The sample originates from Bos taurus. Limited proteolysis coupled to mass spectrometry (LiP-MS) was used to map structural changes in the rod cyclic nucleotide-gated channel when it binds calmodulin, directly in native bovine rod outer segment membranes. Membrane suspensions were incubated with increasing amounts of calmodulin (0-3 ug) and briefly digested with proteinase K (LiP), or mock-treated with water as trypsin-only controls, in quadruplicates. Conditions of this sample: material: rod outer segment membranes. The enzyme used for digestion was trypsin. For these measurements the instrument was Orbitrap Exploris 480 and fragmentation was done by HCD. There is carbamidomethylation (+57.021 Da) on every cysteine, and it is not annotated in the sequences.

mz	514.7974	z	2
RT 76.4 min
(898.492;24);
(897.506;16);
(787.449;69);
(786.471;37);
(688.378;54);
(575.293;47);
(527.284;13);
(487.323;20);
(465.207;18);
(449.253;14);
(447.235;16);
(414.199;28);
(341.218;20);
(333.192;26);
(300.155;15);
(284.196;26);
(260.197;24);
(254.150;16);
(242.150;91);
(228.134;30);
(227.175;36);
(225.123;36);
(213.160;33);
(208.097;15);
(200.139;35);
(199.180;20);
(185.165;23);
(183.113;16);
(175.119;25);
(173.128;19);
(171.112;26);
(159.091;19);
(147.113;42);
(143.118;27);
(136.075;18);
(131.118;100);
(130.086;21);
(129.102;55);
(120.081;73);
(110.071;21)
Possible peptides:
#1 IQVLGANWK (confidence 0.99)
Elemental formula: C48H77N13O12
Calculated monoisotopic mass: 1027.5815 Da
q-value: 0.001
Measured neutral mass: 1027.580 Da
Residues whose order the peaks leave open: I1-Q2, G5-A6
Assigned peaks:
(898.492;24) none;
(897.506;16) none;
(787.449;69) y7;
(786.471;37) none;
(688.378;54) y6;
(575.293;47) y5;
(527.284;13) none;
(487.323;20) none;
(465.207;18) none;
(449.253;14) none;
(447.235;16) y3;
(414.199;28) none;
(341.218;20) b3;
(333.192;26) y2;
(300.155;15) none;
(284.196;26) none;
(260.197;24) none;
(254.150;16) none;
(242.150;91) b2;
(228.134;30) none;
(227.175;36) none;
(225.123;36) b2-NH3;
(213.160;33) none;
(208.097;15) none;
(200.139;35) none;
(199.180;20) none;
(185.165;23) none;
(183.113;16) none;
(175.119;25) none;
(173.128;19) none;
(171.112;26) none;
(159.091;19) imm. W;
(147.113;42) y1;
(143.118;27) none;
(136.075;18) none;
(131.118;100) none;
(130.086;21) y1-NH3;
(129.102;55) y1-H2O;
(120.081;73) none;
(110.071;21) none